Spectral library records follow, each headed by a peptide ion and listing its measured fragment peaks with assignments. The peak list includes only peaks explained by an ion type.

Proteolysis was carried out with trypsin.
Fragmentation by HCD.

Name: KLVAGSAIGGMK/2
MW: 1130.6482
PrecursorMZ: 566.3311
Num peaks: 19
129.10 100 y1-H2O
130.09 16 y1-NH3
147.11 27 y1
198.09 9 int(AGS-H2O)
216.10 5 int(AGS)
224.18 7 b2-H2O
225.16 4 b2-NH3
242.19 7 b2
323.24 5 b3-H2O
329.18 10 int(GSAI)
335.18 4 y3
341.26 5 b3
392.20 17 y4
505.29 7 y5
576.32 5 y6
720.37 17 y8
791.41 32 y9
890.48 40 y10
1003.56 14 y11
Posterior probability: 99%

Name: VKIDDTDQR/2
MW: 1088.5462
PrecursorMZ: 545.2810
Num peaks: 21
112.09 4 immonium R-NH3
158.09 3 y1-NH3
175.12 23 y1
201.12 5 int(ID-CO)
211.15 3 b2-NH3
228.17 21 b2
229.12 3 int(ID)
285.17 2 y2-H2O
303.18 76 y2
323.25 3 b3-H2O
341.26 7 b3
487.23 3 y8-NH3^2
495.75 15 y8^2
519.25 20 y4
634.28 24 y5
732.29 3 y6-NH3
749.31 49 y6
787.38 4 b7
845.37 3 y7-NH3
862.39 100 y7
990.48 4 y8
Posterior probability: 99%

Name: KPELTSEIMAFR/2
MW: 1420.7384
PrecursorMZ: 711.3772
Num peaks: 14
112.09 11 immonium R-NH3
120.08 63 immonium F
158.09 13 y1-NH3
175.12 100 y1
226.16 15 b2
337.19 9 b3-H2O
340.19 8 int(PEL)
702.37 13 p-H2O^2
766.40 8 y6
853.43 17 y7
954.48 28 y8
1067.56 26 y9
1196.61 22 y10
1293.66 38 y11
Posterior probability: 99%

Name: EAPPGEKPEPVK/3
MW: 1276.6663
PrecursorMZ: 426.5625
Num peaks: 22
129.10 88 y1-H2O
130.09 39 y1-NH3
147.11 64 y1
173.09 51 a2
183.08 14 b2-H2O
201.09 54 b2
284.13 16 int(PGE)
285.17 10 y5^2
327.52 12 y9^3
343.24 30 y3
359.87 36 y10^3
412.22 9 int(PGEK)
433.74 13 y8-NH3^2
442.25 12 y8^2
452.25 13 int(KPEP)
490.78 100 y9^2
509.27 9 int(PPGEK)
539.30 31 y10^2
569.34 19 y5
866.47 24 y8-NH3
883.48 22 y8
980.54 15 y9
Posterior probability: 98%

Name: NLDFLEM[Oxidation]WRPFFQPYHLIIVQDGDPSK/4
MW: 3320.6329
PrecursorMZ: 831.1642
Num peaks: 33
110.07 36 immonium H
120.08 26 immonium F
129.10 12 y1-H2O
130.09 6 y1-NH3
136.08 5 immonium Y
147.11 14 y1
159.09 10 immonium W
200.14 100 a2
211.11 9 b2-NH3
228.14 37 b2
234.15 9 y2
235.11 7 int(DF-CO)
251.15 5 int(HL)
263.10 6 int(DF)
313.19 5 y3-H2O
331.20 60 y3
343.16 14 b3
376.19 5 int(LDF)
416.14 4 int(QDGD)
503.25 16 y5
618.27 6 y6
661.36 7 y12^2
729.31 4 y7-NH3
746.33 8 y7
845.40 15 y8
958.49 23 y9
1032.18 5 y25^3
1032.51 12 y25^3+i
1051.05 5 y18^2
1071.57 26 y10
1184.66 16 y11
1321.71 8 y12
1581.84 4 y14
Posterior probability: 99%